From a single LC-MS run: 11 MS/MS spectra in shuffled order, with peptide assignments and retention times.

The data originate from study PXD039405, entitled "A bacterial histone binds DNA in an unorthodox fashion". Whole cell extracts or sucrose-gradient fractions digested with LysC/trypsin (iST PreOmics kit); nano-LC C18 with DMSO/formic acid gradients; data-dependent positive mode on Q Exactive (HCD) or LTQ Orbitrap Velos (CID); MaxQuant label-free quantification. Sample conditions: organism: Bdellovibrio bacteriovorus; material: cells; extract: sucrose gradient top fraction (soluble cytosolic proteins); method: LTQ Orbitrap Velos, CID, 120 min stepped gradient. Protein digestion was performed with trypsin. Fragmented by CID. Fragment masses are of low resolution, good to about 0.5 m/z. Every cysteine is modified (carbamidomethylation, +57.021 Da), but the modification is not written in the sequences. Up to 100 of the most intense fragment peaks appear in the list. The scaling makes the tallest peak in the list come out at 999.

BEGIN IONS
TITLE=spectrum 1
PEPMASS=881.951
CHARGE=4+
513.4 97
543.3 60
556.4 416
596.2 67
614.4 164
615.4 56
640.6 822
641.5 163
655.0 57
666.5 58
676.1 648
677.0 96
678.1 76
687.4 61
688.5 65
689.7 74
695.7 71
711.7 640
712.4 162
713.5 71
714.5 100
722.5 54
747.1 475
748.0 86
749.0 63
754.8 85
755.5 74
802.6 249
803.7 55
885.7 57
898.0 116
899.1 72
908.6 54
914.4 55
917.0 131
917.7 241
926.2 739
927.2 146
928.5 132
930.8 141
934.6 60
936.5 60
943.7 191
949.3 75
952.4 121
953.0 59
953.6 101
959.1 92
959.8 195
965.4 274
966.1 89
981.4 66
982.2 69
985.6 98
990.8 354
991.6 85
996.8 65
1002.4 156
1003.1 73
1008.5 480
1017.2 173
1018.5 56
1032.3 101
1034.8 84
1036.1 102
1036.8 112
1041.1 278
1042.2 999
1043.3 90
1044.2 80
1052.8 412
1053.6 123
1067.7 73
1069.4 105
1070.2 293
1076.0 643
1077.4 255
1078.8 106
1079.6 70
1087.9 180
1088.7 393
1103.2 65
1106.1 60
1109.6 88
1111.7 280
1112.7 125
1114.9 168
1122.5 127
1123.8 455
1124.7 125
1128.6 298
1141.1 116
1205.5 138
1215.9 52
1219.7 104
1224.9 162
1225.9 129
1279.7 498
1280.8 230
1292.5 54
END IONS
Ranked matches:
1. AAGTTTESETKPAGAATEGTAEAAAPAPEATVTPIRK | near certain
Assigned peaks: 513.4 y4, 556.4 y10 2+, 614.4 y5, 615.4 y5 13C, 640.6 y12 2+, 676.1 y13 2+, 711.7 y14 2+, 747.1 y15 2+, 885.7 y8, 917.0 b20 2+ or y19-H2O 2+, 926.2 y19 2+, 949.3 b10, 952.4 b21 2+, 990.8 y20 2+, 1017.2 b22 2+, 1041.1 y21 2+, 1042.2 y32 3+, 1052.8 b23 2+, 1077.4 b11, 1087.9 b24 2+, 1111.7 y10, 1112.7 y10 13C, 1123.8 b25 2+, 1224.9 y26 2+, 1279.7 y12, 1280.8 y12 13C
Eluted at 71.0 min

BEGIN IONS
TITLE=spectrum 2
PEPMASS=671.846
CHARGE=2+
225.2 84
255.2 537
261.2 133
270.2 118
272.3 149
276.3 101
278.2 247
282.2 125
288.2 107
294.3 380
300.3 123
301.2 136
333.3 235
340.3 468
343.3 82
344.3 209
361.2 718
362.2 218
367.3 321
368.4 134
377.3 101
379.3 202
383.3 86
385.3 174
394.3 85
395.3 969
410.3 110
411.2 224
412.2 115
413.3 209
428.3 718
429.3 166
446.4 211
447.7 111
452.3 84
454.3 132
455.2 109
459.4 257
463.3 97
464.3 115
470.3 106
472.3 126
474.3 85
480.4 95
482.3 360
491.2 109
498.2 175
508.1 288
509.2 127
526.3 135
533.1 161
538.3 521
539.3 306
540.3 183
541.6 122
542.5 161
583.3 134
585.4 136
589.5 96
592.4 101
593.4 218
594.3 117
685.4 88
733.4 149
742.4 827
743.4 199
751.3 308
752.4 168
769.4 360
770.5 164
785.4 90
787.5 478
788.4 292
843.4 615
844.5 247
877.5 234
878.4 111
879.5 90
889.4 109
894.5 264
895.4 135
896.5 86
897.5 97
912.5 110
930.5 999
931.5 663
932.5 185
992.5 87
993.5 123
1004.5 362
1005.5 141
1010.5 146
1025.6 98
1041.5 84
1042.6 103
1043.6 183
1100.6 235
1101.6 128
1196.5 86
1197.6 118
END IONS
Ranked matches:
1. EIGLSTGEPPSQK | near certain
Assigned peaks: 225.2 b2-H2O, 272.3 a3, 282.2 b3-H2O, 300.3 b3, 343.3 y6 2+, 344.3 y3-H2O, 362.2 y3, 395.3 b4-H2O, 413.3 b4, 459.4 y4, 472.3 a5, 482.3 b5-H2O, 538.3 y5-H2O, 583.3 b6-H2O, 685.4 y6, 742.4 y7, 743.4 y7 13C, 769.4 b8-H2O, 770.5 b8-H2O 13C, 787.5 b8, 788.4 b8 13C, 843.4 y8, 844.5 y8 13C, 912.5 y9-H2O, 930.5 y9, 931.5 y9 13C, 1025.6 y10-H2O, 1043.6 y10, 1100.6 y11, 1101.6 y11 13C, 1196.5 b12
Eluted at 64.7 min

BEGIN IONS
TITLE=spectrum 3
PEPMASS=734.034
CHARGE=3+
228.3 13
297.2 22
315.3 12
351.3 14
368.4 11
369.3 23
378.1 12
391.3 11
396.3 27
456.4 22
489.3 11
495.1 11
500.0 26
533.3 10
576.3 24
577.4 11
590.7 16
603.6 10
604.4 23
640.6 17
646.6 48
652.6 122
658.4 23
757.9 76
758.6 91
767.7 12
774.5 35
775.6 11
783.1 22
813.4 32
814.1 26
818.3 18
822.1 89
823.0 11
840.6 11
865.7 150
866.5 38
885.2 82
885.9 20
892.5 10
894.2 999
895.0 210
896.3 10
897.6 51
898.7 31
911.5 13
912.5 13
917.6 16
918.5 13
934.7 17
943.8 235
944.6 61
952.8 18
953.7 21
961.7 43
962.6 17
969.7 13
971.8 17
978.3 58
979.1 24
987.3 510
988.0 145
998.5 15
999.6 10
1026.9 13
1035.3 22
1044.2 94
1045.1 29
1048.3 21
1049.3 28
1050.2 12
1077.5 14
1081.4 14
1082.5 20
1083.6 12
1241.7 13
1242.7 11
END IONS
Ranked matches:
1. INSVGSQASDGWSHGIAAAMLK | near certain
Assigned peaks: 297.2 b3-H2O, 396.3 b4-H2O, 456.4 y9 2+, 604.4 y6, 652.6 y20-H2O 3+, 757.9 y15 2+, 774.5 y8, 775.6 y8 13C, 822.1 y16 2+, 865.7 y17 2+, 885.2 y18-H2O 2+, 894.2 y18 2+, 943.8 y19 2+, 987.3 y20 2+, 1044.2 y21 2+
Eluted at 111.7 min

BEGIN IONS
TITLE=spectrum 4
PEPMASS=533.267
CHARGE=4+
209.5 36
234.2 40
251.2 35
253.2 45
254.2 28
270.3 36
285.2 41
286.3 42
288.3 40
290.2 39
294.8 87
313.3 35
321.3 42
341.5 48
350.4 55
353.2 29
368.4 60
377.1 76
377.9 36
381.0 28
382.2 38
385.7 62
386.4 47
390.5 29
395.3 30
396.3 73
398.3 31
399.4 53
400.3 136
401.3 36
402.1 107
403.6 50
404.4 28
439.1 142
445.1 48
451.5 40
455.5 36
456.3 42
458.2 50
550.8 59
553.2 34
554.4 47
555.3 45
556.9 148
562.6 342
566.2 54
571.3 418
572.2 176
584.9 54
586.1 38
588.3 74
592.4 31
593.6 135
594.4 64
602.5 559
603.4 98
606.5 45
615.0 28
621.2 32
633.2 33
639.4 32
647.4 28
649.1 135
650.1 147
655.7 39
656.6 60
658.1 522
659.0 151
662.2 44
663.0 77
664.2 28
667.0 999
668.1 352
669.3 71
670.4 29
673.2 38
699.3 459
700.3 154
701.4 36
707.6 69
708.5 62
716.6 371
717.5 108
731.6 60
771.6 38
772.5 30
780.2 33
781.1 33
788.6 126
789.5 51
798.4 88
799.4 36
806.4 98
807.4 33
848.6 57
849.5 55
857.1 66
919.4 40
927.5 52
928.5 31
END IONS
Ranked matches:
1. IREGDQVEFHLHNHPSSK | near certain
Assigned peaks: 234.2 y2, 270.3 b2, 402.1 y10 3+, 439.1 b4-NH3 or y11-H2O 3+, 456.3 b4, 571.3 b5, 572.2 b5 13C, 602.5 y10 2+, 658.1 y11-H2O 2+, 667.0 y11 2+, 699.3 b6, 700.3 b6 13C, 716.6 y12 2+, 788.6 b13 2+, 798.4 b7, 799.4 b7 13C, 806.4 y7, 807.4 y7 13C, 919.4 y8, 927.5 b8, 928.5 b8 13C
Eluted at 40.9 min

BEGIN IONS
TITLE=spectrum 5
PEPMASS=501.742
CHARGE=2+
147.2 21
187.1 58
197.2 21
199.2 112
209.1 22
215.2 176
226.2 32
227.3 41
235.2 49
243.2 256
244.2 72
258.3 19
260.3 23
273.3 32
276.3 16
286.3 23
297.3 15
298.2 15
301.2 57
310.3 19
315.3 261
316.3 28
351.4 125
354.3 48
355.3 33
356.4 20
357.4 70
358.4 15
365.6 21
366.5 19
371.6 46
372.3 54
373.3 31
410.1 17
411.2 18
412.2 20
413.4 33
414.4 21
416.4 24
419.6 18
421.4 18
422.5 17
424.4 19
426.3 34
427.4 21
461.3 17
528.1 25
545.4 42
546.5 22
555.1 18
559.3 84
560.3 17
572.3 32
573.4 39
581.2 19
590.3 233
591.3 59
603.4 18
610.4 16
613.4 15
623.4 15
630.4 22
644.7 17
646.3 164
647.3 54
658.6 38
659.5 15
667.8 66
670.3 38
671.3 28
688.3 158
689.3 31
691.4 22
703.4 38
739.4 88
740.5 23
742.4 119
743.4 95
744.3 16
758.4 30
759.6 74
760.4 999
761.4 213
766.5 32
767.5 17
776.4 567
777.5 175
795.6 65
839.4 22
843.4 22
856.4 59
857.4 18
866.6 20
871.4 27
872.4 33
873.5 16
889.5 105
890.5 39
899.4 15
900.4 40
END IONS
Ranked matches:
1. LENSEDPAK | near certain
Assigned peaks: 147.2 y1, 215.2 a2, 243.2 b2, 315.3 y3, 357.4 b3, 358.4 b3 13C, 426.3 b4-H2O, 545.4 a5, 559.3 y5, 560.3 y5 13C, 573.4 b5, 646.3 y6, 647.3 y6 13C, 670.3 b6-H2O, 688.3 b6, 689.3 b6 13C, 742.4 y7-H2O, 760.4 y7, 761.4 y7 13C, 839.4 b8-NH3, 856.4 b8, 857.4 b8 13C, 871.4 y8-H2O, 872.4 y8-NH3, 873.5 y8-NH3 13C, 889.5 y8, 890.5 y8 13C
Eluted at 29.3 min

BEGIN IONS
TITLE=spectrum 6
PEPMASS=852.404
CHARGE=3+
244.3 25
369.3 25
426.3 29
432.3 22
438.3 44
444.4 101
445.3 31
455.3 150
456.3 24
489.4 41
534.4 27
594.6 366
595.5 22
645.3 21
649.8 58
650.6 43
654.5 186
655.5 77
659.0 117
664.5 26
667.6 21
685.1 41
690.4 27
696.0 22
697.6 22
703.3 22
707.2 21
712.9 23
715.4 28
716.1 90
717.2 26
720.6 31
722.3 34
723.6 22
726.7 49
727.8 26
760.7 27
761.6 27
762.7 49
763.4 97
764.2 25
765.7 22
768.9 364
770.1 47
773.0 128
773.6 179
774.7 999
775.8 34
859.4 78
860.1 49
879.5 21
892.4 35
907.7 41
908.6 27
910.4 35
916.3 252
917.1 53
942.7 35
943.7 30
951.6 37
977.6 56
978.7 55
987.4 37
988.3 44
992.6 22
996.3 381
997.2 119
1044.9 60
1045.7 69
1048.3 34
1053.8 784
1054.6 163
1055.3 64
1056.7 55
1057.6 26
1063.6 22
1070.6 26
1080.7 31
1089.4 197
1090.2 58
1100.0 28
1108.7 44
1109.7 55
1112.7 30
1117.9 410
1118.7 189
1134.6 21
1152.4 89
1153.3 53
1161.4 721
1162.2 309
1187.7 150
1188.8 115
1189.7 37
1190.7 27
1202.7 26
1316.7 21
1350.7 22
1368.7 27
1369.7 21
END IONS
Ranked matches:
1. SFSGADCNATNNEPIWHPIPSIK | near certain
Assigned peaks: 426.3 y4-H2O, 444.4 y4, 445.3 y4 13C, 594.6 y10 2+, 654.5 y6, 655.5 y6 13C, 659.0 y11 2+, 716.1 y12 2+, 773.0 y13 2+, 774.7 y21 3+, 910.4 b9, 916.3 y16 2+, 977.6 y8, 996.3 y17 2+, 1053.8 y18 2+, 1089.4 y19 2+, 1117.9 y20 2+, 1152.4 y21-H2O 2+ or y21-NH3 2+, 1161.4 y21 2+, 1187.7 y10, 1188.8 y10 13C, 1316.7 y11, 1368.7 b13, 1369.7 b13 13C
Eluted at 109.8 min

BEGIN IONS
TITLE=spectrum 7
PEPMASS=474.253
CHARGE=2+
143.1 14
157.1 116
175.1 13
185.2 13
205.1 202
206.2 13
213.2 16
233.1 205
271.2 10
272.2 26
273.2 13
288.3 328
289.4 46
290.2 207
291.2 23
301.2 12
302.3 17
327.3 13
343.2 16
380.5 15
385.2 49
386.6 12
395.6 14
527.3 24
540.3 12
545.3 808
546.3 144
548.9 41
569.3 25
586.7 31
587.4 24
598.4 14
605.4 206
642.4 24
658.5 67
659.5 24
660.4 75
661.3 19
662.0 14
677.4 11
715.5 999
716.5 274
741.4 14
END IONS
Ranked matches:
1. TMGIAADIR | near certain
Assigned peaks: 157.1 y1-H2O, 205.1 a2, 233.1 b2, 272.2 b3-H2O, 288.3 y2, 290.2 b3, 545.3 y5, 546.3 y5 13C, 642.4 b7-H2O, 658.5 y6, 659.5 y6 13C, 660.4 b7, 661.3 b7 13C, 715.5 y7, 716.5 y7 13C
Eluted at 74.4 min

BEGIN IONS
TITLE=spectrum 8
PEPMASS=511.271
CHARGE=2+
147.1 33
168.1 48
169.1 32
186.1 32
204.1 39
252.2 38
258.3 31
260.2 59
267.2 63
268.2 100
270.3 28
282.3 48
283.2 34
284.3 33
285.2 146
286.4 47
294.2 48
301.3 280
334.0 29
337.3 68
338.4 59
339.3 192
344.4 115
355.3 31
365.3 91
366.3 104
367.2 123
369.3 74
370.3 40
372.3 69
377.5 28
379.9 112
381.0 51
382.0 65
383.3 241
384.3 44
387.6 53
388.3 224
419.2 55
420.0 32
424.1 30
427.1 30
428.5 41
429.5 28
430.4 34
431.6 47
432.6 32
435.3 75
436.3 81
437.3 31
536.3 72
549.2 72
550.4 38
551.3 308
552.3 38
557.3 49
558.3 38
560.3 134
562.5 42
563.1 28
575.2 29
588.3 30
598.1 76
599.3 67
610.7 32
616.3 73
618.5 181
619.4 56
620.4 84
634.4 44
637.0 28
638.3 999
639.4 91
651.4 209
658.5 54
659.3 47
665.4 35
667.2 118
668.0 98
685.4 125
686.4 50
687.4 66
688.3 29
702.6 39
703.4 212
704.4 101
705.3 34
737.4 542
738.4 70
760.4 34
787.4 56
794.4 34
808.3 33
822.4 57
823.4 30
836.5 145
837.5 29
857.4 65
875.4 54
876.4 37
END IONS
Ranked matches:
1. QGVVSYSPGK | near certain
Assigned peaks: 147.1 y1, 168.1 b2-H2O, 204.1 y2, 267.2 b3-H2O, 268.2 b3-NH3, 285.2 b3, 301.3 y3, 366.3 b4-H2O, 367.2 b4-NH3, 388.3 y4, 551.3 y5, 552.3 y5 13C, 620.4 y6-H2O, 634.4 b6, 638.3 y6, 639.4 y6 13C, 703.4 b7-H2O, 737.4 y7, 738.4 y7 13C, 836.5 y8, 837.5 y8 13C, 857.4 b9-H2O
Eluted at 48.9 min

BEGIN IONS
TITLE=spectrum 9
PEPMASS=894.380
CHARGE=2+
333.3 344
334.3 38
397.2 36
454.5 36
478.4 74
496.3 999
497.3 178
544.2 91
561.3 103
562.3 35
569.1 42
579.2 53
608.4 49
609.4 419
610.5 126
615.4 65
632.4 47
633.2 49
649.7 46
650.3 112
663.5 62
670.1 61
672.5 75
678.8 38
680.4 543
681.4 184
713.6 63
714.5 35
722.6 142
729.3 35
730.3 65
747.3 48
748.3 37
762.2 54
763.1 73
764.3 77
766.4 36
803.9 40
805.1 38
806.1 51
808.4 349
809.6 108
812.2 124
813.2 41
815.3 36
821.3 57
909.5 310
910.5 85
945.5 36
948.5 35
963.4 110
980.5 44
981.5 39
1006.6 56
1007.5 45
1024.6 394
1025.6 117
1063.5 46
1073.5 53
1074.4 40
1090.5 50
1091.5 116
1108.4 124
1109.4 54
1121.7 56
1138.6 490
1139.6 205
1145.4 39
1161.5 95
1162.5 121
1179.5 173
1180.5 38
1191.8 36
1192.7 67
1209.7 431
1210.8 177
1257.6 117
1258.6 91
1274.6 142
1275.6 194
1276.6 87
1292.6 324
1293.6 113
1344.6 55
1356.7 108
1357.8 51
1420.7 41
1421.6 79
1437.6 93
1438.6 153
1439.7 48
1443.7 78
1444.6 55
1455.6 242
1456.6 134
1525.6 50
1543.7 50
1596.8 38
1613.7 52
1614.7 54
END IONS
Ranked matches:
1. DNDSM[Oxidation]ANDTQALYSAR | near certain
Assigned peaks: 333.3 y3, 478.4 y4-H2O, 496.3 y4, 497.3 y4 13C, 561.3 b5-H2O, 579.2 b5, 609.4 y5, 610.5 y5 13C, 633.2 b6-NH3, 650.3 b6, 663.5 y6-NH3, 680.4 y6, 681.4 y6 13C, 722.6 y13 2+, 747.3 b7-NH3, 764.3 b7, 808.4 y7, 809.6 y7 13C, 909.5 y8, 910.5 y8 13C, 963.4 b9-NH3, 980.5 b9, 1006.6 y9-H2O, 1024.6 y9, 1025.6 y9 13C, 1090.5 b10-H2O, 1091.5 b10-NH3, 1108.4 b10, 1109.4 b10 13C, 1121.7 y10-NH3, 1138.6 y10, 1139.6 y10 13C, 1161.5 b11-H2O, 1162.5 b11-NH3, 1179.5 b11, 1180.5 b11 13C, 1192.7 y11-NH3, 1209.7 y11, 1210.8 y11 13C, 1274.6 b12-H2O, 1275.6 b12-NH3, 1276.6 b12-NH3 13C, 1292.6 b12, 1293.6 b12 13C, 1356.7 y12, 1357.8 y12 13C, 1437.6 b13-H2O, 1438.6 b13-NH3, 1439.7 b13-NH3 13C, 1443.7 y13, 1444.6 y13 13C, 1455.6 b13, 1456.6 b13 13C, 1525.6 b14-NH3, 1613.7 b15, 1614.7 b15 13C
Eluted at 74.7 min

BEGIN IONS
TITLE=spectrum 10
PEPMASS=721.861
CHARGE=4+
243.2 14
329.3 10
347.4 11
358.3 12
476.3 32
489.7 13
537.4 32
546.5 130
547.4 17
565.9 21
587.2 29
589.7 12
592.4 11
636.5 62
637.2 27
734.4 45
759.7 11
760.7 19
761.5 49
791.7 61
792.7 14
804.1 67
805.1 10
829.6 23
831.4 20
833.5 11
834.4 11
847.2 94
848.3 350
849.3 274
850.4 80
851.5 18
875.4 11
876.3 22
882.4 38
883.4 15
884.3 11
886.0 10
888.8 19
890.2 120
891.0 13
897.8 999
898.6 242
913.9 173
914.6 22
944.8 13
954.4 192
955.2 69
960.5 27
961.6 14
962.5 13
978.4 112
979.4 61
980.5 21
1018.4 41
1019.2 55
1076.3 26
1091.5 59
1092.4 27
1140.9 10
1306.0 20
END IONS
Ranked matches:
1. IKPSVYAPASVHESDLVLEDEEEEAK | near certain
Assigned peaks: 476.3 y4, 546.5 y9 2+, 734.4 y6, 791.7 b15 2+, 831.4 y7-H2O, 847.2 b23 3+, 848.3 b16 2+, 890.2 b24 3+, 897.8 b17 2+, 913.9 b25 3+, 954.4 b18 2+, 960.5 y8-H2O, 961.6 y8-H2O 13C, 978.4 y8, 1076.3 b20 2+, 1091.5 y9, 1092.4 y9 13C
Eluted at 97.7 min

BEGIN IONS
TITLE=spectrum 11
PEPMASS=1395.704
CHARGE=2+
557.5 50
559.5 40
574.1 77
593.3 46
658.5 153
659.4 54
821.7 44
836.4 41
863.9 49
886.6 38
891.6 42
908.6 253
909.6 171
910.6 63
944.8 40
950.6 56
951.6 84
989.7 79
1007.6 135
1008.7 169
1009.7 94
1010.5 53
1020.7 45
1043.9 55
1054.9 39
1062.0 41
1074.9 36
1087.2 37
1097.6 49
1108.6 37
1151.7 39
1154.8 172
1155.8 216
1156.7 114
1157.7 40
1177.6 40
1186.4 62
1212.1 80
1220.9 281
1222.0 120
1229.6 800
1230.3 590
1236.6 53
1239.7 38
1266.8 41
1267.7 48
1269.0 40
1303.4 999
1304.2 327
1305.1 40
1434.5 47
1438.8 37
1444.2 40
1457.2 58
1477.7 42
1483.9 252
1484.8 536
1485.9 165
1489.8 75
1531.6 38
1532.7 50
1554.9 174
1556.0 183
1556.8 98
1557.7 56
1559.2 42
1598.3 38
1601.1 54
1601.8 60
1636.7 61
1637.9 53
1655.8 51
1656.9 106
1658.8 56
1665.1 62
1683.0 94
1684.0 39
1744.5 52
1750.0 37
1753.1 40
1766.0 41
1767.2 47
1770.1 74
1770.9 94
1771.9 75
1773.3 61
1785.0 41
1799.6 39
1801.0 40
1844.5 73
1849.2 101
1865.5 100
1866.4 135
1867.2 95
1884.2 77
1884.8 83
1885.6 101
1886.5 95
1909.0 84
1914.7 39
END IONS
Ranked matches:
1. SVFPITDFNNTASLEFVSYTLEPAK | near certain
Assigned peaks: 557.5 y5, 658.5 y6, 659.4 y6 13C, 891.6 y8-NH3, 908.6 y8, 909.6 y8 13C, 989.7 y9-H2O, 1007.6 y9, 1154.8 y10, 1229.6 y22 2+, 1266.8 y11-NH3, 1483.9 y13, 1489.8 b14-H2O, 1554.9 y14, 1556.0 y14 13C, 1753.1 y16-NH3, 1766.0 b16-H2O, 1767.2 b16-H2O 13C, 1770.1 y16
Eluted at 136.9 min